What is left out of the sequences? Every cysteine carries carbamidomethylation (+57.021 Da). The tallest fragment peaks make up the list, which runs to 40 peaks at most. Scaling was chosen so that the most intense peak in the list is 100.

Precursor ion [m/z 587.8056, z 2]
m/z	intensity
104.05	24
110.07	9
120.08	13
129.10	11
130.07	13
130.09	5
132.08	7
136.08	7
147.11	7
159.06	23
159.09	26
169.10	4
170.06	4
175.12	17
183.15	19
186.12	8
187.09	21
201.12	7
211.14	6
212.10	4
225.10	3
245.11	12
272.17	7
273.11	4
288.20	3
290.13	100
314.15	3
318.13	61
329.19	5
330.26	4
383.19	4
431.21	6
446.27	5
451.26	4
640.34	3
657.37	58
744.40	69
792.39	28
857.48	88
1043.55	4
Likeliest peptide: MWLSPNGTIR (confidence 99%)
Modifications: none | Molecular formula: C52H83N15O14S | Monoisotopic mass: 1173.5965 Da | Matched intensity: 67% | Cleavages seen: 6 of 9 | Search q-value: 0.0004 | Source protein: Isocitrate dehydrogenase [NADP] (DASC09_058140, A0AAV5QV52) | Protein positions: 93-102 | Residues the ladder does not order: M1-W2, P5-N6, G7-T8
Ions assigned:
104.05	24	Imm-M
110.07	9	?
120.08	13	?
129.10	11	?
130.07	13	?
130.09	5	?
132.08	7	?
136.08	7	?
147.11	7	?
159.06	23	?
159.09	26	Imm-W
169.10	4	?
170.06	4	?
175.12	17	y1
183.15	19	?
186.12	8	?
187.09	21	?
201.12	7	int LS
211.14	6	?
212.10	4	int PN
225.10	3	?
245.11	12	?
272.17	7	?
273.11	4	?
288.20	3	y2
290.13	100	a2
314.15	3	?
318.13	61	b2
329.19	5	y6 2+
330.26	4	?
383.19	4	?
431.21	6	b3
446.27	5	y4
451.26	4	?
640.34	3	y6-NH3
657.37	58	y6
744.40	69	y7
792.39	28	?
857.48	88	y8
1043.55	4	?

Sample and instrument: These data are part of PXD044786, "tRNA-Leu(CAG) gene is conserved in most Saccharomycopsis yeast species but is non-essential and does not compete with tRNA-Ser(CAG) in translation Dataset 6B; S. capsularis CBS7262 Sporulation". Species sampled: Saccharomycopsis capsularis. Recorded for this sample: strain: CBS7262; material: cells; treatment: sporulation conditions; medium: YM agar; time: 24 days at 25°C. For digestion, trypsin was used. Run on Q Exactive. These are deconvoluted peaks, so an ion of higher charge, the precursor included, can appear at its 1+ m/z.